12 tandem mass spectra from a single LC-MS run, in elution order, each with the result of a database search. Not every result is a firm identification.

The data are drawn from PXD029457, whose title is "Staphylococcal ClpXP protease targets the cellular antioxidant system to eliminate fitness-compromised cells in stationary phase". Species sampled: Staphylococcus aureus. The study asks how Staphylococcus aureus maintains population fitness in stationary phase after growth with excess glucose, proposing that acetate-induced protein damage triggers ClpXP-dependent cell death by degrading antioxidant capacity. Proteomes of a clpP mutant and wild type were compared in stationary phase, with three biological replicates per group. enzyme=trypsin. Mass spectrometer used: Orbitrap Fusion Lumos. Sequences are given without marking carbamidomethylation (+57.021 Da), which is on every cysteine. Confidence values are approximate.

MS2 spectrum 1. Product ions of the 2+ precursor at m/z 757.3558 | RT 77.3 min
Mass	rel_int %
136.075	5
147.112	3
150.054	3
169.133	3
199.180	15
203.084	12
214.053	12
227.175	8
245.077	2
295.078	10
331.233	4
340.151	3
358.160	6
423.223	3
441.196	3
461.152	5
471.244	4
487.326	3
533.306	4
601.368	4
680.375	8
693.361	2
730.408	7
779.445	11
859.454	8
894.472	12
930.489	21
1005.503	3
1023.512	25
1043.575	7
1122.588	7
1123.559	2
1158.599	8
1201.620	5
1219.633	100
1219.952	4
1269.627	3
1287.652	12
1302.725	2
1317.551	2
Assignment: unassigned
Neutral mass: 1512.697 Da

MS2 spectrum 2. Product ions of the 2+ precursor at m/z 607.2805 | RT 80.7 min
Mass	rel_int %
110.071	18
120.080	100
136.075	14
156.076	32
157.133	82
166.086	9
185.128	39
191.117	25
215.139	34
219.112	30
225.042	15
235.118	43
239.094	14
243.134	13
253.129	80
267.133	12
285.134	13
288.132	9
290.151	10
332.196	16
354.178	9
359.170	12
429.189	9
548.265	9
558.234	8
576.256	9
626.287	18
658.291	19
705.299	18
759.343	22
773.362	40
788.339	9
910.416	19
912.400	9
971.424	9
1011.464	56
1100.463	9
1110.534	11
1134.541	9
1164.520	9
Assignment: IATNM[Oxidation]ENNYK, probability 0.35 or other, probability 0.65
Neutral mass: 1212.546 Da
Annotation:
- y9, 1100.463
- b2, 185.128
- b6-H2O, 658.291
- a2, 157.133
- imm(Y), 136.075

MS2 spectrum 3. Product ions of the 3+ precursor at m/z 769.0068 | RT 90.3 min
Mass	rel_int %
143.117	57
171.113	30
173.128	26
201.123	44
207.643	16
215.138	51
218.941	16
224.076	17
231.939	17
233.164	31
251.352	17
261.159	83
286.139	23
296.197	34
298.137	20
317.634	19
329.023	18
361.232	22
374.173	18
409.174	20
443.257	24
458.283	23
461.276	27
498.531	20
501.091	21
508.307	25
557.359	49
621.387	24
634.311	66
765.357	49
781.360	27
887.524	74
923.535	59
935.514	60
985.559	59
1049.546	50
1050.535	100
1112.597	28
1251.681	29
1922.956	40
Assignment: VTIEM[Oxidation]PEEYM[Oxidation]GDIMGDVTSR, probability 0.45 or VTIEMPEEYM[Oxidation]GDIM[Oxidation]GDVTSR, probability 0.10 or other, probability 0.45
Too few site-determining ions to place the modification firmly.
Neutral mass: 2303.999 Da
Annotation for the first candidate:
- y6, 634.311
- y7, 765.357
- b2, 201.123
- b4, 443.257
- y7-H2O(2+), 374.173
- b3-H2O, 296.197
- a2, 173.128

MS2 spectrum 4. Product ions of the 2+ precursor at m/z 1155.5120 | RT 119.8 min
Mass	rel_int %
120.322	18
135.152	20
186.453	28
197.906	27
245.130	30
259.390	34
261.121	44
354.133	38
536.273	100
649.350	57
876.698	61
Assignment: IMQESCNMLDYFEIPYEK, probability 0.60 or other, probability 0.40
Neutral mass: 2309.009 Da
Annotation:
- y4, 536.273
- y5, 649.350
- b2, 245.130
- internal PY, 261.121

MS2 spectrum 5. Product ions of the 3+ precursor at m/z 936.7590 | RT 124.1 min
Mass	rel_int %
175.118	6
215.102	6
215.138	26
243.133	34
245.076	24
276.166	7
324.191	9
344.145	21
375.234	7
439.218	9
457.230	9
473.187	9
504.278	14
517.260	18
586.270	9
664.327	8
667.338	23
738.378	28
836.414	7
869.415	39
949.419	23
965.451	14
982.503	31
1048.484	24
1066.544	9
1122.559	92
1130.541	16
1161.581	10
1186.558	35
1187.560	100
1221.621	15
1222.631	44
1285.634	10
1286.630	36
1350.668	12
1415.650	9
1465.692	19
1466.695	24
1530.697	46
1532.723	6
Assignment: EDVM[Oxidation]DGVEHMITDIEIEATFPDGTK, probability 0.50 or EDVMDGVEHM[Oxidation]ITDIEIEATFPDGTK, probability 0.40
Too few site-determining ions to place the modification firmly.
Neutral mass: 2807.255 Da
Annotation for the first candidate:
- y5, 517.260
- y6, 664.327
- y8, 836.414
- y9, 965.451
- b2, 245.076
- b3, 344.145

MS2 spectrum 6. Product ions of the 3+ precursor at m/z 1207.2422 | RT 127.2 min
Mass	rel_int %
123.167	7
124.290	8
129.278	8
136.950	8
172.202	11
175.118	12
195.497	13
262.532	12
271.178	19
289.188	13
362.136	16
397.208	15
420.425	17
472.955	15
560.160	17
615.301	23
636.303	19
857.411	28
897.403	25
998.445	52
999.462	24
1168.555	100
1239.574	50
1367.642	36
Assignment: LM[Oxidation]EATLEAITFDELVGIQDM[Oxidation]GAAGLTSSSSEMAAK, probability 0.60 or other, probability 0.40
Neutral mass: 3618.705 Da
Annotation:
- y3, 289.188
- y6, 636.303
- y9, 897.403
- y10, 998.445
- y12, 1168.555
- y13, 1239.574
- y15, 1367.642
- y3-H2O, 271.178
- b4-CH4SO, 397.208
- b8-H2O, 857.411

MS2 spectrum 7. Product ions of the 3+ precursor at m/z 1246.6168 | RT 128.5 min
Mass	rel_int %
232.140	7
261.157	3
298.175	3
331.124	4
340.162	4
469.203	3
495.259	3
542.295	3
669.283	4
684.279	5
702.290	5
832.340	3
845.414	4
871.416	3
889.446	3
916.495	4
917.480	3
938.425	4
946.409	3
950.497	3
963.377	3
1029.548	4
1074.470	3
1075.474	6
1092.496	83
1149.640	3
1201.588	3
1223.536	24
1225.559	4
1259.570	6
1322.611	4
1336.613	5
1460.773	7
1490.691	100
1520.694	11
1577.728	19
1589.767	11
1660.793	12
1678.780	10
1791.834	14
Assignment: none found
Neutral mass: 3736.829 Da

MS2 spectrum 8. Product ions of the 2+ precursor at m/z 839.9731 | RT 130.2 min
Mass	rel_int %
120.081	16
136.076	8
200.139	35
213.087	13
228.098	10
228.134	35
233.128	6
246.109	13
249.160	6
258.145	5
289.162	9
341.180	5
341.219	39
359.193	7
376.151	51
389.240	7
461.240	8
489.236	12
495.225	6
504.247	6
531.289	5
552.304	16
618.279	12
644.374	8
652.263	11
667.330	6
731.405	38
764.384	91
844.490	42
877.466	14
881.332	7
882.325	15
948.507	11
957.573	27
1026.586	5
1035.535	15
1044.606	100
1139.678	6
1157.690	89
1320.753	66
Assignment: unassigned
Neutral mass: 1677.932 Da
Several fragments fit a peptide of similar m/z: NILLPYDFENDFSAIPDYLEK (3+), giving b2 228.134, b3 341.219, y3 389.240, y4 552.304, y5 667.330, y6 764.384, y7 877.466, y8 948.507, y9 1035.535

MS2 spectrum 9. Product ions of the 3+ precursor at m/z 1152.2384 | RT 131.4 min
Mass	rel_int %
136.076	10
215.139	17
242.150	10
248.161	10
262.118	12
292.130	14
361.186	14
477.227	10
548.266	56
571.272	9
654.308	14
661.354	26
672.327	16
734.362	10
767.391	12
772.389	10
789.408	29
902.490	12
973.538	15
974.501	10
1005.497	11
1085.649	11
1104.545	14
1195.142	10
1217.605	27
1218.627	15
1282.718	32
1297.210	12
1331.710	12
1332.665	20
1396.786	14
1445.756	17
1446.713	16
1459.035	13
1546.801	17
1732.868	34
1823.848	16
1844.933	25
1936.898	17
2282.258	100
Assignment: TIAQEEIFGPVM[Oxidation]SVITYNNLDEAIEIANDTK, probability 0.90
Modifications: oxidation on M12
Theoretical neutral mass: 3453.6861 Da
Neutral mass: 3453.693 Da
Annotation:
- y2, 248.161
- y4, 477.227
- y5, 548.266
- y6, 661.354
- y9, 974.501
- y16, 1823.848
- b2, 215.139
- b6, 672.327
- b12, 1332.665
- b16, 1732.868
- y7-H2O, 772.389
- b6-H2O, 654.308
- b7-H2O, 767.391
- imm(Y), 136.076

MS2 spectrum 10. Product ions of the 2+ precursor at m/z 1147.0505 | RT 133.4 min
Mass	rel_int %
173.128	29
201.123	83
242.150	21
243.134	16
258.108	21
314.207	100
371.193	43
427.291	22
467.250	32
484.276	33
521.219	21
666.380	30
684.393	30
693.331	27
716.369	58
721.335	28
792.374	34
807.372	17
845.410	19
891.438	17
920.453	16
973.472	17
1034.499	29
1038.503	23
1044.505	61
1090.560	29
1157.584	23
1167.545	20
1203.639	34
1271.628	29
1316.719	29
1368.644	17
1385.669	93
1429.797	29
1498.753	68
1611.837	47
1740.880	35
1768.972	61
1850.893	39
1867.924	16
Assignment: [Gln->pyro-Glu]-QLLELM[Oxidation]EGNVEFVASLGSDDK, probability 0.90
Modifications: cyclisation to pyroglutamate on the N-terminus and oxidation on M6
Theoretical neutral mass: 2292.0831 Da
Neutral mass: 2292.086 Da
Annotation:
- y5, 521.219
- y7, 721.335
- y8, 792.374
- y9, 891.438
- y10, 1038.503
- y11, 1167.545
- b4, 467.250

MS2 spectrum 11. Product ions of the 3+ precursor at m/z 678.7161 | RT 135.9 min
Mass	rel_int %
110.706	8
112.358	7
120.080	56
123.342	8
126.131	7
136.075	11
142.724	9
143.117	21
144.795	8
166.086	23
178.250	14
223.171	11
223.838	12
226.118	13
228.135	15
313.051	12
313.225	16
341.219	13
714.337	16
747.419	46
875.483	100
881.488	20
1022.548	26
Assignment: GLGIINVMTLFGAGSILTEK, probability 0.90
Modifications: none
Theoretical neutral mass: 2033.1231 Da
Neutral mass: 2033.126 Da
Annotation:
- y7, 747.419
- y9, 875.483
- y10, 1022.548
- b3, 228.135
- b4, 341.219
- b9-H2O, 881.488
- a2, 143.117
- a4, 313.225
- imm(F), 120.080

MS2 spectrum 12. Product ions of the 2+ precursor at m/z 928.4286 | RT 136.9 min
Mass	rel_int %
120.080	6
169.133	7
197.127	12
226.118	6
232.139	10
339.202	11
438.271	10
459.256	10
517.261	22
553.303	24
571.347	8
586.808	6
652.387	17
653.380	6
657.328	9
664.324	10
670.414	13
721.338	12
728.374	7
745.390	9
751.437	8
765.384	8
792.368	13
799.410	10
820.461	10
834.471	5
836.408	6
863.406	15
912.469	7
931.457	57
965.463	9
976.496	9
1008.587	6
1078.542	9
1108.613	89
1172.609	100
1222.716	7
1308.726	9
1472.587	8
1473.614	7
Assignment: [Acetyl]-LSDEQYKNLCTNSNK, probability 0.55 or other, probability 0.45
Neutral mass: 1854.843 Da
Annotation:
- y7, 836.408
- y9, 1078.542